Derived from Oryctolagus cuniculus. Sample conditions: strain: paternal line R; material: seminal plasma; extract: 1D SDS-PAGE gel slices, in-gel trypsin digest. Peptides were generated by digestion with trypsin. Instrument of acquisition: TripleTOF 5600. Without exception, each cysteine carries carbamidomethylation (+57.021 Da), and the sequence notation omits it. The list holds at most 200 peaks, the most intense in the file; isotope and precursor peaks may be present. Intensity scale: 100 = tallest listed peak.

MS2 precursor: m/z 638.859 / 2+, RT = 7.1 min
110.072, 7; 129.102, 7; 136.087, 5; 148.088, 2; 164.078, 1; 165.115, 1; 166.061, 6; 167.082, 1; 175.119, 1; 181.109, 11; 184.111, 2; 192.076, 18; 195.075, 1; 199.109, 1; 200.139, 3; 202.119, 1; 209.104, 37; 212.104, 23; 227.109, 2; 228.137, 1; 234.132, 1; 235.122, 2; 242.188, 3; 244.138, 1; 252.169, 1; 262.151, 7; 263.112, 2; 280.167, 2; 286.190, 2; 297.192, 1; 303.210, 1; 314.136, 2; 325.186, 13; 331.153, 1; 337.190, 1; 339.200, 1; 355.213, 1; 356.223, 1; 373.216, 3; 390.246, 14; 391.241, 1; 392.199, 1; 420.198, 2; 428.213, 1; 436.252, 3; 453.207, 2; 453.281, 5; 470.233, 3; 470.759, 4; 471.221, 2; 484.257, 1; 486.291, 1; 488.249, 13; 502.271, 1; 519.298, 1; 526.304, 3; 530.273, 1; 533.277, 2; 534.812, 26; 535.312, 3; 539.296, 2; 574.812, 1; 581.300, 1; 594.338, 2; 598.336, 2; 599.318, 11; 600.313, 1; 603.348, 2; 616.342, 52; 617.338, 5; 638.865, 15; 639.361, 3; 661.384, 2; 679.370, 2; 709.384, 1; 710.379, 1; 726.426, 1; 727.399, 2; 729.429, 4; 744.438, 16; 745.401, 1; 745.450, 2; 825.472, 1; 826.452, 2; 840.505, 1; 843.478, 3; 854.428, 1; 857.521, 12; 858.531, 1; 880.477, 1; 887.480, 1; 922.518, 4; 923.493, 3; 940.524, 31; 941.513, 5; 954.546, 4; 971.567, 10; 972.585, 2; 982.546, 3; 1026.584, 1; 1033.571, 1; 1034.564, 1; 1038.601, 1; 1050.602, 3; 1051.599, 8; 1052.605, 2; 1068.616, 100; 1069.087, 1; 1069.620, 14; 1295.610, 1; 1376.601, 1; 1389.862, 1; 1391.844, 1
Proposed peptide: AHPNLKPESRK, very high
Molecular formula: C55H93N19O16
Precursor neutral mass: 1275.703 Da
Fragment ions: 110.07 [imm H] | 129.10 [y1-18] | 181.11 [a2] | 200.14 [int. NL-28] | 209.10 [b2] | 212.10 [int. PN] | 228.14 [int. NL] | 242.19 [int. LK] | 244.14 [int. SR] | 286.19 [y2-17] | 303.21 [y2] | 314.14 [int. PES] | 325.19 [int. PNL] | 373.22 [y3-17] | 390.25 [y3] | 420.20 [b4] | 453.28 [int. PNLK] | 486.29 [y8^2] | 502.27 [y4-17] | 519.30 [y4] | 526.30 [y9-17^2] | 533.28 [b5] | 534.81 [y9^2] | 535.31 [y9^2 13C] | 594.34 [y10-18^2] | 598.34 [y5-18] | 599.32 [y5-17] | 603.35 [y10^2] | 616.34 [y5] | 638.87 [precursor^2] | 639.36 [precursor^2 13C] | 661.38 [b6] | 726.43 [y6-18] | 727.40 [y6-17] | 744.44 [y6] | 840.51 [y7-17] | 857.52 [y7] | 858.53 [y7 13C] | 887.48 [b8] | 954.55 [y8-17] | 971.57 [y8] | 1050.60 [y9-18] | 1051.60 [y9-17] | 1052.61 [y9-17 13C] | 1068.62 [y9] | 1069.62 [y9 13C]